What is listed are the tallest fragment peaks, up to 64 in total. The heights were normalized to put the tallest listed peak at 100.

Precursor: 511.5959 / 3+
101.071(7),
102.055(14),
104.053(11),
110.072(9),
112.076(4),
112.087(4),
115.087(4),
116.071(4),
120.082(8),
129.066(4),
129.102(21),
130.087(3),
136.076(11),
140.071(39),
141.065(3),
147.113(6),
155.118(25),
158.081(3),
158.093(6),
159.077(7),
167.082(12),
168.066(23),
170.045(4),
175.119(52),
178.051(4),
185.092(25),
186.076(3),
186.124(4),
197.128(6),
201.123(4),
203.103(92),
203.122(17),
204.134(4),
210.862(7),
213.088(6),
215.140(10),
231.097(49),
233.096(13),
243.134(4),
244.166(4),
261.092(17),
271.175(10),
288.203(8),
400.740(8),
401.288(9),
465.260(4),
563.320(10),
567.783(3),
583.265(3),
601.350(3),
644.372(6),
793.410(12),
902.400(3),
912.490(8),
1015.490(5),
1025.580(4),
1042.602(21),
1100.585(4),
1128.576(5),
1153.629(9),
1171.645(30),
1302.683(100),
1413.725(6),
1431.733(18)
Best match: TEMEIERNELLR
Match confidence: firm
Modifications: none; Mass error: -0.4 ppm; Cleavages seen: 10 of 11; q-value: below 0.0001; Precursor neutral mass: 1531.766 Da; Residues whose order the peaks leave open: N8-E9
Fragment matches:
102.055  E immonium
104.053  M immonium
112.087  R-NH3 immonium
158.093  y1-NH3
175.119  y1
203.103  a2
213.088  b2-H2O
215.140  EI-CO internal
231.097  b2
233.096  EM-CO internal
243.134  EI internal
261.092  EM internal
271.175  y2-NH3
288.203  y2
400.740  y6^2
401.288  y3
465.260  y7^2
644.372  y5
912.490  y7-NH3
1025.580  y8-NH3
1042.602  y8
1153.629  y9-H2O
1171.645  y9
1302.683  y10
1413.725  y11-H2O
1431.733  y11

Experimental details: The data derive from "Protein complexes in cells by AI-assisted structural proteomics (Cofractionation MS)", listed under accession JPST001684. The sample under study is from Bacillus subtilis subsp. subtilis str. 168. The sample: strain: 168. Enzyme: trypsin. Instrument of acquisition: Q Exactive.